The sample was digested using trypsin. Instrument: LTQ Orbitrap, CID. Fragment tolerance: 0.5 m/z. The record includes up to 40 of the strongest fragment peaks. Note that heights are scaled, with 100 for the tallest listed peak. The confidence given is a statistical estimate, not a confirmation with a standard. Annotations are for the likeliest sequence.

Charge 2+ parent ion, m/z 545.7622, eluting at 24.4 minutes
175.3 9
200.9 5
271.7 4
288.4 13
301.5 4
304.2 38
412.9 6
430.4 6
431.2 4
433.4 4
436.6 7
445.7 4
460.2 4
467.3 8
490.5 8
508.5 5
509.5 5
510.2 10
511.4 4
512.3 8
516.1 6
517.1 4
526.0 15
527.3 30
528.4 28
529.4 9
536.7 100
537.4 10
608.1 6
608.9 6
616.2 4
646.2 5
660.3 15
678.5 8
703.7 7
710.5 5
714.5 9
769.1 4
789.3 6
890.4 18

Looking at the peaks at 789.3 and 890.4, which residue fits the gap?
Taking the difference yields 101.1, in agreement with threonine (T), residue mass 101.0.

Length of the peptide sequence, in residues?
9 residues long.

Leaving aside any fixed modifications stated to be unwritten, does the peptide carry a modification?
Negative.

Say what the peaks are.
200.9  b2
304.2  y2
431.2  b4
445.7  y7++
510.2  y8++
536.7  prec-H2O++
660.3  y5
789.3  y6
890.4  y7

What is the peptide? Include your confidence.
AETELGWER
Match confidence: 0.99
Next best: none in contention